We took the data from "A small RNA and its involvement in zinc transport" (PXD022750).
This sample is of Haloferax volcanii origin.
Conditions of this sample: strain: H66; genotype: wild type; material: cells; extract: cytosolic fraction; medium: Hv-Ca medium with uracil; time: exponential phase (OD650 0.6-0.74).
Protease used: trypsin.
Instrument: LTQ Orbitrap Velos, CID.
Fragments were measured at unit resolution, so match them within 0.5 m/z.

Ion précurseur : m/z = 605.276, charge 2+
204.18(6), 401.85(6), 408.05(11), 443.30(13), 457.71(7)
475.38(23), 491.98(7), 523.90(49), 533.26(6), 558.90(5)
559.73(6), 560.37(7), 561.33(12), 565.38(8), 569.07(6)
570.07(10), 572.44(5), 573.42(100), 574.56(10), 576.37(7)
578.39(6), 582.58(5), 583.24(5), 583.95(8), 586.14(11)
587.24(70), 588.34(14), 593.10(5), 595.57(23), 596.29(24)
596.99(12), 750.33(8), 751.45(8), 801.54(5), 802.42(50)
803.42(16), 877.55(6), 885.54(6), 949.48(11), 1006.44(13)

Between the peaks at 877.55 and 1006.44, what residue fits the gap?
Here the gap is 128.89, a match for glutamate (E) with its residue mass of 129.04.

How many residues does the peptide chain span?
Residue count: 11.

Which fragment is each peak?
ion	m/z
y2	204.18
y6	576.37
y8	802.42
y8 2+	401.85
y9	949.48
y9 2+	475.38
y10 2+	523.90
b3	408.05
b8	877.55
b9	1006.44
a7	750.33
p-H2O 2+	596.29
y8 M+1	803.42

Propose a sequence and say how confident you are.
YPM[Oxidation]PEGSVEGK 0.99

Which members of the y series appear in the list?
y2, y6, y8, y9 and y10.

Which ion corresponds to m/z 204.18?
m/z 204.18 is labelled y2, which refers to the last 2 residues (GK), charge 1+.

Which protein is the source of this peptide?
Phosphoribosyltransferase (FQA18_15060, A0A558G7V5), residues 84 to 94.